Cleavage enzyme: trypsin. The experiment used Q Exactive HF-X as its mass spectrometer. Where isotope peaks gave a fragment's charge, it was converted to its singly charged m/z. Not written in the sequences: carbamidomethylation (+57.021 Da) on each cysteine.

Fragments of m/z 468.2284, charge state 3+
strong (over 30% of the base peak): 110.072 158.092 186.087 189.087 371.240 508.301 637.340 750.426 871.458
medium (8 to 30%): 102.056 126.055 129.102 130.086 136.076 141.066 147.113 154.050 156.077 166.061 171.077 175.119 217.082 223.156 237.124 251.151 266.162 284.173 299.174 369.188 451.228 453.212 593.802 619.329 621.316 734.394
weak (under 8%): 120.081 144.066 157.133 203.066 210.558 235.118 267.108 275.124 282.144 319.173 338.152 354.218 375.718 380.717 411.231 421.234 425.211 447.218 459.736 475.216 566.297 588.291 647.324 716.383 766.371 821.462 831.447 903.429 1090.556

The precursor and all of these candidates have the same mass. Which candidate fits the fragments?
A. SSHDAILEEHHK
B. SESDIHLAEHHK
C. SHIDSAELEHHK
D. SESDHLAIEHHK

B

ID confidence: 99%
Matched peaks:
147.113	y(1)+
284.173	y(2)+
421.234	y(3)+
621.316	y(5)+
734.394	y(6)+
871.458	y(7)+
593.802	y(10)++
217.082	b(2)+
129.102	y(1)-H2O+
130.086	y(1)-NH3+
266.162	y(2)-H2O+
716.383	y(6)-H2O+
189.087	a(2)+
451.228	int(HLAE)
453.212	int(SDIH)
102.056	imm. E
110.072	imm. H